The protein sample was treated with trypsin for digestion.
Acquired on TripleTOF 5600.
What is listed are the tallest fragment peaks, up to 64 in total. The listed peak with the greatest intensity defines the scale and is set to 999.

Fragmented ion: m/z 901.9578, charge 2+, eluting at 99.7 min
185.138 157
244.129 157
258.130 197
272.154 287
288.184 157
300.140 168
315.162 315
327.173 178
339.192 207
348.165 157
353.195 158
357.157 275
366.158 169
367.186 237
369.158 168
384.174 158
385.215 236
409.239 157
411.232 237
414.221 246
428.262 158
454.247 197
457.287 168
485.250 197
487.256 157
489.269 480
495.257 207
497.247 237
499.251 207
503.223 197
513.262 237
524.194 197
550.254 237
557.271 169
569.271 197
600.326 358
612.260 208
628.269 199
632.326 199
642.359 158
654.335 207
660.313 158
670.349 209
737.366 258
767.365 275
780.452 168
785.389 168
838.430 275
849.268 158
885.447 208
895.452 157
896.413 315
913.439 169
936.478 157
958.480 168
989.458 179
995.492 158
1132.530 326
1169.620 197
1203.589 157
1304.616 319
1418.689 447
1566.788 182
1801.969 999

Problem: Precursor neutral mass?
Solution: From (m/z − 1.00728) × 2 we get 1801.901 Da.

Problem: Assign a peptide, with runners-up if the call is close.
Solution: GITINTAHVEYDSNIR - 99%

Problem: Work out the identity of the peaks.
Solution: y4 = 489.269; y12 = 1418.689; b6 = 600.326; y9 = 1132.530; y11 = 1304.616; int. SNI = 315.162; y7 = 896.413; y6 = 767.365; y3-17 = 385.215; b7-17 = 654.335; b9^2+ = 454.247; y8 = 995.492; y10 = 1203.589

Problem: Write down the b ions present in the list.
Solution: b6 and b9.

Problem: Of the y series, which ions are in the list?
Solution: y4, y6, y7, y8, y9, y10, y11 and y12.